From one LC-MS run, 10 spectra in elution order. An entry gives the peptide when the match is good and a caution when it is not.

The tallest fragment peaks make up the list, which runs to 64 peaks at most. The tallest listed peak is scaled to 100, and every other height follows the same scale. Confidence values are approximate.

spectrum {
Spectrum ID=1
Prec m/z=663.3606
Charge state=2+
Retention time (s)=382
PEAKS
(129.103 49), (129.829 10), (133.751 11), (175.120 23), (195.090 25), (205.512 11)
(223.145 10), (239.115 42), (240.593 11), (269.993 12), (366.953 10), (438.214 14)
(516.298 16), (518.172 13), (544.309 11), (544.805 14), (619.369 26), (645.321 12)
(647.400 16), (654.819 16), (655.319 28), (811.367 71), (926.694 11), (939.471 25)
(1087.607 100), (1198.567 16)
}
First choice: THPTGNVPPHLR, 0.90
Error: +5.0 ppm
Labelled peaks: y1 at 175.120, b2 at 239.115, y10^2+ at 544.309, y10^2+ isotope at 544.805, y5 at 619.369, y10 at 1087.607

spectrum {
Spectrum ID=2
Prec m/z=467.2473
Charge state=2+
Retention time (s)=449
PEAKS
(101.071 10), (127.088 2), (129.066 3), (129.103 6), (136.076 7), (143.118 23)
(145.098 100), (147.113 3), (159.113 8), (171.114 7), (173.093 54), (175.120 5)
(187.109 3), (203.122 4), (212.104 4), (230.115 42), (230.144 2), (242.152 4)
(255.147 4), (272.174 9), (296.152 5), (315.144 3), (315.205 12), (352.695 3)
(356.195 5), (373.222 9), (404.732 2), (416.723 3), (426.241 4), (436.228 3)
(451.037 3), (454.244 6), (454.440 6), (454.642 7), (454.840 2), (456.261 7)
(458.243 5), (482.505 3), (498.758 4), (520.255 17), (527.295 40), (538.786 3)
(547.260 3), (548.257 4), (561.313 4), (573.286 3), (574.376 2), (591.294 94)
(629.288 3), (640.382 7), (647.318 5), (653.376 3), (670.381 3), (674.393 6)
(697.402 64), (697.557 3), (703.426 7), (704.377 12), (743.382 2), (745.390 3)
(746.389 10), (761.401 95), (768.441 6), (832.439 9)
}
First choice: TAGIAM(+15.99)TPR, 0.99
Error: +5.5 ppm
Labelled peaks: AG-CO internal at 101.071, AG internal at 129.066, GI-CO internal at 143.118, a2 at 145.098, GI internal at 171.114, b2 at 173.093, y1 at 175.120, b3-H2O at 212.104, b3 at 230.115, AGI internal at 242.152, y2-NH3 at 255.147, y2 at 272.174, y5^2+ at 296.152, y6^2+ at 352.695, y3-NH3 at 356.195, y3 at 373.222, y8^2+ at 416.723, y4-CH4SO at 456.261, prec-H2O^2+ at 458.243, y4 at 520.255, y5-CH4SO at 527.295, y5-H2O at 573.286, y5 at 591.294, y6-CH4SO at 640.382, y7-CH4SO at 697.402, y6 at 704.377, y7 at 761.401, y8-CH4SO at 768.441, y8 at 832.439

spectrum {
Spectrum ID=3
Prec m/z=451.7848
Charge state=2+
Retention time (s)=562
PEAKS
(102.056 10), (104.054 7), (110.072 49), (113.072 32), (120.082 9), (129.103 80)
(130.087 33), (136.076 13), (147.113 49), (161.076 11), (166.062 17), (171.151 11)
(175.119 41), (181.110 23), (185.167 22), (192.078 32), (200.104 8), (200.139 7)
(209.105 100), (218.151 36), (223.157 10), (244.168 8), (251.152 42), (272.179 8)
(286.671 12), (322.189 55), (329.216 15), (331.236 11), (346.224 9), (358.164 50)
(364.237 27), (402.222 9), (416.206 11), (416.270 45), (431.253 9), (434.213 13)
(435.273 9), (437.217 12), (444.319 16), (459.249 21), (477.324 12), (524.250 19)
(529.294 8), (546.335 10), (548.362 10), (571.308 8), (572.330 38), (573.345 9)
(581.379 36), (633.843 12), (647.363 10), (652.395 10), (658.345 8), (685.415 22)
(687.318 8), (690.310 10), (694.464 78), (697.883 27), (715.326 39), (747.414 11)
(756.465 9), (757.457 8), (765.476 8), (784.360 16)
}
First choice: AHIHLLAK, 0.99
Error: +5.8 ppm
Labelled peaks: imm. H at 110.072, y1-H2O at 129.103, y1-NH3 at 130.087, y1 at 147.113, a2 at 181.110, y2-H2O at 200.139, b2 at 209.105, y2 at 218.151, HI-CO internal at 223.157, HI internal at 251.152, b5^2+ at 286.671, b3 at 322.189, y3 at 331.236, IHL internal at 364.237, y7^2+ at 416.270, a4 at 431.253, HLLA internal at 435.273, y4 at 444.319, b4 at 459.249, b5 at 572.330, y5 at 581.379, b6 at 685.415, y6 at 694.464, b7 at 756.465

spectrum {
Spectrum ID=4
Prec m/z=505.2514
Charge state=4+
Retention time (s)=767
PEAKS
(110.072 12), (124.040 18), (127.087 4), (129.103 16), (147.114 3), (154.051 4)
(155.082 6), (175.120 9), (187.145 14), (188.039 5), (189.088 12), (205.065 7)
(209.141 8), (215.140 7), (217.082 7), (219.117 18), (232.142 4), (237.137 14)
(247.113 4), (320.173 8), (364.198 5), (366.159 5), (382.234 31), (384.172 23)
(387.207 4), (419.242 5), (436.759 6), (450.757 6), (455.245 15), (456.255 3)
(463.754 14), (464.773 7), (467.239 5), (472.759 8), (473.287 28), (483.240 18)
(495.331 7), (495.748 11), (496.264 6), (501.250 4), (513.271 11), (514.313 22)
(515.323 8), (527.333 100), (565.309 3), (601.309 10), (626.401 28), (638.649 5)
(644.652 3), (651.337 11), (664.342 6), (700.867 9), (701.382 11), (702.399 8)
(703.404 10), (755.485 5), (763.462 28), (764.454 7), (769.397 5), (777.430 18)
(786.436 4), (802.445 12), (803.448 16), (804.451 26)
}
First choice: SETYHVGDKVEHEKFGR, 0.90
Error: +5.5 ppm
Labelled peaks: imm. H at 110.072, y1 at 175.120, a2 at 189.088, b2 at 217.082, y2 at 232.142, y6^2+ at 387.207, y13^3+ at 513.271, y9^2+ at 565.309, y15^3+ at 601.309, y11^2+ at 651.337, y12^2+ at 700.867, y13^2+ at 769.397
Probable co-eluting peptide: M(+15.99)VHVPVVGR [z=2] - b2 at 247.113, b3 at 384.172, b4 at 483.240, y5 at 527.333, y6 at 626.401, y7 at 763.462

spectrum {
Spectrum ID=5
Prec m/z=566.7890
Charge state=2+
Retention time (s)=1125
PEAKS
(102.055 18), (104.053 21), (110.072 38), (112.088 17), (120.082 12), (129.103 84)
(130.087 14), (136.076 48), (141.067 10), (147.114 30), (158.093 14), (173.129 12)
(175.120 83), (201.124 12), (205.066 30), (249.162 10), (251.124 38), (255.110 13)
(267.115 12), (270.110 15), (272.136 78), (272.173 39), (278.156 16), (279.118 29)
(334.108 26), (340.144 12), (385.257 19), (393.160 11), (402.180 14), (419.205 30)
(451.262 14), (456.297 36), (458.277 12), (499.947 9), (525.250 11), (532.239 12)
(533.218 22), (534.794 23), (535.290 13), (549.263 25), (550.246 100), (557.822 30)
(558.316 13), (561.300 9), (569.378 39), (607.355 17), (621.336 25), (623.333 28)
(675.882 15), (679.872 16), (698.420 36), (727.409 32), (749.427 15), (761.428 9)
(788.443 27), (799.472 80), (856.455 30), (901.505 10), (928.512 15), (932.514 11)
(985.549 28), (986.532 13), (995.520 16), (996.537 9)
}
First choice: M(+15.99)GETELAIPR, 0.99
Error: +3.6 ppm
Labelled peaks: imm. E at 102.055, imm. M at 104.053, imm. R-NH3 at 112.088, b2-CH4SO at 141.067, y1-NH3 at 158.093, y1 at 175.120, b2 at 205.066, b3-CH4SO at 270.110, y2 at 272.173, b3 at 334.108, y3 at 385.257, y4 at 456.297, y5 at 569.378, y6 at 698.420, y7 at 799.472, y8 at 928.512

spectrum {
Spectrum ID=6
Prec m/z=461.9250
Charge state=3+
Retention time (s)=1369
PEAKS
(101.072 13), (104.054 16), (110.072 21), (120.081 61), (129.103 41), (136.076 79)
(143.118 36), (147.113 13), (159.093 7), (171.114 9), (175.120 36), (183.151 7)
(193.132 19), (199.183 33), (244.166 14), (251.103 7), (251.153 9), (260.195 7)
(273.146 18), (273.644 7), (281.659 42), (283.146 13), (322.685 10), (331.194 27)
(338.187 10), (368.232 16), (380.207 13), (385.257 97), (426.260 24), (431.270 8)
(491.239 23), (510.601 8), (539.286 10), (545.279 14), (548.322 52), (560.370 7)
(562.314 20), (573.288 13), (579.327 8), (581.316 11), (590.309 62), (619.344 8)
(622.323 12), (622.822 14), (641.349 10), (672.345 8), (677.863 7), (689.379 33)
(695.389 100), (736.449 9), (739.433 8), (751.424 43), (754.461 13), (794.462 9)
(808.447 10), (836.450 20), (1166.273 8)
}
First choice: AGPHQVVFYPLR, 0.99
Error: +5.2 ppm
Labelled peaks: a2 at 101.072, imm. H at 110.072, imm. F at 120.081, imm. Y at 136.076, y1 at 175.120, y3^2+ at 193.132, y3-NH3 at 368.232, y3 at 385.257, b5 at 491.239, y4 at 548.322, a6 at 562.314, b6-NH3 at 573.288, b6 at 590.309, b7-NH3 at 672.345, b7 at 689.379, y5 at 695.389, y6 at 794.462, a8 at 808.447, b8 at 836.450

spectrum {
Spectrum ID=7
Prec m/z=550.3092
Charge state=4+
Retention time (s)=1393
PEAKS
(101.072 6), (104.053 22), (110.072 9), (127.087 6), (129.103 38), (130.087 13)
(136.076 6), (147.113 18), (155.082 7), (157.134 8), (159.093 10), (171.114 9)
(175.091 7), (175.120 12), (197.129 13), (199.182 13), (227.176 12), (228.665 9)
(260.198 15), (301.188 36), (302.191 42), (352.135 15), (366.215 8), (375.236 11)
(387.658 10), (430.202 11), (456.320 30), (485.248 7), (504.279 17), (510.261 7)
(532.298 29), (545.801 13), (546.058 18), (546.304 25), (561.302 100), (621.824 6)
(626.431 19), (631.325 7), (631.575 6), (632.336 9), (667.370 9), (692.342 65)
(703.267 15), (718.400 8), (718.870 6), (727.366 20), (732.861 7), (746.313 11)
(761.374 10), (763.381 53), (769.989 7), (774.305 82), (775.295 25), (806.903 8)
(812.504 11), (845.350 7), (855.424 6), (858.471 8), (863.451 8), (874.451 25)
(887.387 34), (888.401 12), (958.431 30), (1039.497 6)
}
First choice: QAIAHKDYEKTTWGLPVIK, 0.90
Error: +8.2 ppm
Labelled peaks: a1 at 101.072, imm. H at 110.072, y1-H2O at 129.103, y1-NH3 at 130.087, imm. Y at 136.076, y1 at 147.113, imm. W at 159.093, y4^2+ at 228.665, y2 at 260.198, b4-H2O at 366.215, y4 at 456.320, prec-H2O^4+ at 545.801, prec-NH3^4+ at 546.058, prec-NH3^4+ isotope at 546.304, y6 at 626.431, b14-NH3^2+ at 806.903, y7 at 812.504, b9-NH3 at 1039.497

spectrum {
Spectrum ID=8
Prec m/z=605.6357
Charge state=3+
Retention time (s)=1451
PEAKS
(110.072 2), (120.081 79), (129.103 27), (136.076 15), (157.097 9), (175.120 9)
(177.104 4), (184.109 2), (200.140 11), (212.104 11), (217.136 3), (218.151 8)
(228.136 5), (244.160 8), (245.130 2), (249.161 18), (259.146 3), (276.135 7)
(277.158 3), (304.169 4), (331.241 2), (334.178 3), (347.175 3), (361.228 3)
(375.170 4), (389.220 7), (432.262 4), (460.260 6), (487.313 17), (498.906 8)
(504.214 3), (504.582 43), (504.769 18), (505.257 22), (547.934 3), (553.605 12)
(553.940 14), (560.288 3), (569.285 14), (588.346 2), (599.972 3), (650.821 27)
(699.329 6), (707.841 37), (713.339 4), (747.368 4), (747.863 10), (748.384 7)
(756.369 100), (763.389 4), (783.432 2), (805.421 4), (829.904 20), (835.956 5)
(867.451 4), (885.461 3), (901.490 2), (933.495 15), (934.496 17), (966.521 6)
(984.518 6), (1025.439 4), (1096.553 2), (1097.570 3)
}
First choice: GVFPNYEGSVYDGVRR, 0.99
Error: +5.8 ppm
Labelled peaks: imm. F at 120.081, a2 at 129.103, imm. Y at 136.076, b2 at 157.097, y1 at 175.120, PN-CO internal at 184.109, PN internal at 212.104, FP-CO internal at 217.136, y4^2+ at 244.160, FP internal at 245.130, b3 at 304.169, PNY internal at 375.170, y4 at 487.313, PNYE internal at 504.214, y13^3+ at 504.582, y9^2+ at 504.769, y14^3+ at 553.605, y14^3+ isotope at 553.940, y10-H2O^2+ at 560.288, y10^2+ at 569.285, y11^2+ at 650.821, y12-NH3^2+ at 699.329, y12^2+ at 707.841, y13-H2O^2+ at 747.368, y13-NH3^2+ at 747.863, y6-NH3 at 748.384, y13^2+ at 756.369, y14^2+ at 829.904, y8-H2O at 933.495, y8-H2O isotope at 934.496

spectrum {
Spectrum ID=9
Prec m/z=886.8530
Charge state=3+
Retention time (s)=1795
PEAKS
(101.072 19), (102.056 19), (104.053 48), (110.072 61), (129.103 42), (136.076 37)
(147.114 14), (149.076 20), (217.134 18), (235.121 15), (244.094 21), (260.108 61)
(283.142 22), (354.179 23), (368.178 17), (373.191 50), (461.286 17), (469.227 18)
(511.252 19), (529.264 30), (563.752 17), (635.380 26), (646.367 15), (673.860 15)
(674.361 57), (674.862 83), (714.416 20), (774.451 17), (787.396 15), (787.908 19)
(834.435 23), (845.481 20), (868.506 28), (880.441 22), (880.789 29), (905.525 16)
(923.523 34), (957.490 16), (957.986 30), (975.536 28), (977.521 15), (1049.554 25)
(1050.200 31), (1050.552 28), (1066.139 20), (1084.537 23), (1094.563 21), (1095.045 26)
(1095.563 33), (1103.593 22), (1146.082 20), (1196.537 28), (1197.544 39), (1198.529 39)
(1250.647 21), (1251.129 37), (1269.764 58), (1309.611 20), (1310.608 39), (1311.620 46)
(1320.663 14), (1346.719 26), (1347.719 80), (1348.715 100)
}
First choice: EGDKVPLALPGAQLPNGLTIQASKLK, 0.60; alternatively other, 0.40
Labelled peaks: imm. Q at 101.072, a1 at 102.056, y1-H2O at 129.103, y1 at 147.114, b5-H2O at 511.252, b5 at 529.264, y12^2+ at 635.380, y17^2+ at 868.506, b9-H2O at 905.525, b9 at 923.523, y12 at 1269.764
Probable co-eluting peptide: MVHTPWNEEAIPFQEAAEIGTRK [z=3] - b3 at 368.178, y4 at 461.286, b4 at 469.227, y7 at 774.451, y8 at 845.481, y12 at 1346.719

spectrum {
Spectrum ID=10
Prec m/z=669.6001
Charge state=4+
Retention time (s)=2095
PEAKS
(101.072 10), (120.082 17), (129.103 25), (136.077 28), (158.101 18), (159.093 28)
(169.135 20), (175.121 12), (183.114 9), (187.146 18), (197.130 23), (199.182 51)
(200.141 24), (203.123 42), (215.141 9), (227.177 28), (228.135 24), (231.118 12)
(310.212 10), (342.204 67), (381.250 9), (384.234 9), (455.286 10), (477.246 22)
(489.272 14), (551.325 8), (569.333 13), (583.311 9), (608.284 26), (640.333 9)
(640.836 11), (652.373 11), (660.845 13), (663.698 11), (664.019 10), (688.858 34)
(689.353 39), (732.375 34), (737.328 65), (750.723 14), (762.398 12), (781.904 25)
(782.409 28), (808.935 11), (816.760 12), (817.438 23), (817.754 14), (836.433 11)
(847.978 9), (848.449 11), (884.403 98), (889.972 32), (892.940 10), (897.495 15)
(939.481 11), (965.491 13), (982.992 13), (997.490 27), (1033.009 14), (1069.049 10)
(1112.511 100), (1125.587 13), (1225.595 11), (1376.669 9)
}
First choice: MVPVLATSWQVSPDAKEYTFHLR, 0.90
Error: +5.1 ppm
Labelled peaks: imm. Q at 101.072, imm. F at 120.082, imm. Y at 136.077, imm. W at 159.093, y1 at 175.121, a2 at 203.123, b2 at 231.118, PVL internal at 310.212, PVLA internal at 381.250, PVLATS internal at 569.333, y10^2+ at 640.333, y10^2+ isotope at 640.836, y11^2+ at 688.858, y12^2+ at 732.375, y13^2+ at 781.904, y13^2+ isotope at 782.409, y6 at 836.433, y7 at 965.491, y17^2+ at 1033.009
Probable co-eluting peptide: ILDLFEMSAGSR [z=2] - b2 at 227.177, b3 at 342.204, b4 at 455.286, y5 at 477.246, y6 at 608.284, y7 at 737.328, y8 at 884.403, y9 at 997.490, y10 at 1112.511, y11 at 1225.595

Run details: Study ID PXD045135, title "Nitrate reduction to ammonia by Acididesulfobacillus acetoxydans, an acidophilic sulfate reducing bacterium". organism=Acididesulfobacillus acetoxydans. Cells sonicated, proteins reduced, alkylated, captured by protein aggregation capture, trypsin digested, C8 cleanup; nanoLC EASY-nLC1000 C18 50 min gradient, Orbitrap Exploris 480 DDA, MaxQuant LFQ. Recorded for this sample: strain: DSM 29876; material: cells; medium: anoxic basal medium with glycerol and yeast extract; time: mid-exponential phase; treatment: nitrate as electron acceptor (20 mM nitrate). Cleavage enzyme: trypsin. Acquisition: HCD on Orbitrap Exploris 480.